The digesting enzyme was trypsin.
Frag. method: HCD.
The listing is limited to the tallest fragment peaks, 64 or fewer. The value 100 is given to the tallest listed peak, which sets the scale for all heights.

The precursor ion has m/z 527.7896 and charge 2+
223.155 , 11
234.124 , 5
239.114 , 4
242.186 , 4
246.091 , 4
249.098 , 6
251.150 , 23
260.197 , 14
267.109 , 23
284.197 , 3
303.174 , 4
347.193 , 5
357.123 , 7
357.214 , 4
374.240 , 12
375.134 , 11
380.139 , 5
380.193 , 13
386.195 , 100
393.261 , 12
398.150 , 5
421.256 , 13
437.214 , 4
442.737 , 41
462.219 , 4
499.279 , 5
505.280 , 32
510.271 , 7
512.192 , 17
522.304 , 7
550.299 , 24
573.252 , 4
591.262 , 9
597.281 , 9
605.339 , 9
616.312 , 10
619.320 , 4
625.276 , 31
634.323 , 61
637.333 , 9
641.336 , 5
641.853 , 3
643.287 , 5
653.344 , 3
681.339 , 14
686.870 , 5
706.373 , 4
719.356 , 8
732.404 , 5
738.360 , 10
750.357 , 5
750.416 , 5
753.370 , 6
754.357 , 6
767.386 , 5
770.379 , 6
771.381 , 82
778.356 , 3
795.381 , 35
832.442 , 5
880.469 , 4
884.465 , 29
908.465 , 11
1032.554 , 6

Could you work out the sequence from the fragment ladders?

Precursor record: m/z 527.7896 | charge 2+ | neutral mass 1053.565 Da.

Stepping through the y ions from the C-terminus, beginning from water plus a proton (19.018):
y2 260.197: +241.179 = possibly K + L/I
y3 374.240: +114.043 = N
y4 505.280: +131.040 = M
y5 634.323: +129.043 = E
y6 771.381: +137.058 = H
y7 884.465: +113.084 = L/I
Delta (MH+ - last y): 170.11 = possibly A + V, or G + L/I

b ladder, read from the N-terminal end, beginning with a proton (1.007):
b? 284.197: +283.190 = a stretch of undetermined residues
b? 421.256: +137.059 = H
b? 550.299: +129.043 = E
b? 681.339: +131.040 = M
b? 795.381: +114.042 = N
b? 908.465: +113.084 = L/I
From the end of the b ladder to the whole peptide (MH+, less water): 128.10 = K

Together the steps give [gap 170.11]LHEMNLK, with each open stretch written as its mass. L stands for leucine or isoleucine, which have the same mass.

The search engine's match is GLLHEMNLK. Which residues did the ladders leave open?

170.11: GL, 170.106 by calculation
Peptide mass: 1053.564 Da (calculated).

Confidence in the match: firm
Fragment annotation: internal LH-CO = 223.16, internal HE-CO = 239.11, y2-H2O = 242.19, internal MN = 246.09, internal HE-H2O = 249.10, internal LH = 251.15, y2 = 260.20, internal HE = 267.11, b3 = 284.20, internal EMN-H2O = 357.12, y3-NH3 = 357.21, y3 = 374.24, internal EMN = 375.13, internal HEM-H2O = 380.14, internal LHE = 380.19, y6 2+ = 386.20, a4 = 393.26, internal HEM = 398.15, b4 = 421.26, y7 2+ = 442.74, y8 2+ = 499.28, y4 = 505.28, internal HEMN = 512.19, a5 = 522.30, b5 = 550.30, y5-H2O = 616.31, y5 = 634.32, a6 = 653.34, b6 = 681.34, y6-H2O = 753.37, y6-NH3 = 754.36, a7 = 767.39, y6 = 771.38, b7-NH3 = 778.36, b7 = 795.38, a8 = 880.47, y7 = 884.47, b8 = 908.47